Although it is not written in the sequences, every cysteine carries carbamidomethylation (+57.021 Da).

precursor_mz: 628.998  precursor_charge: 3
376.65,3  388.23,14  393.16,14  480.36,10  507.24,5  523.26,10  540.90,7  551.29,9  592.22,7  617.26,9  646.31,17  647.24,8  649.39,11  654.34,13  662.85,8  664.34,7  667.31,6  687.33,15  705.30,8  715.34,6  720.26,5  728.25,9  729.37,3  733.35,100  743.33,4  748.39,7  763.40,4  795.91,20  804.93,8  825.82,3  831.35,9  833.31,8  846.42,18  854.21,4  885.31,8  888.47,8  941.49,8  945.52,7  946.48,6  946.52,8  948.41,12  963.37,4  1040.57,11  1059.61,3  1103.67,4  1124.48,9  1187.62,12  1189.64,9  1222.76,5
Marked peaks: y3 +NVR = 388.23 | y5 +EE = 646.31 | y6 +S = 733.35 | y7 +L = 846.42 | y8 +V = 945.52 | y10 +EI = 1187.62 | y11²⁺ +H = 662.85 | y13²⁺ +GN = 748.39 | y14²⁺ +L = 804.93 | y6-H2O = 715.34 | y9-H2O = 1040.57 | y11-NH3²⁺ = 654.34 | y14-H2O²⁺ = 795.91 | y8 13C = 946.52
Leading candidate: LYLGNHEIVLSEENVR
Confidence: 99%
Chemical formula: C83H133N23O27; Residues the ladder does not order: L1-Y2, G4-N5, E7-I8, N14-R16

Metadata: Proteolysis was carried out with trypsin. Tandem mass spectra were obtained on timsTOF Pro.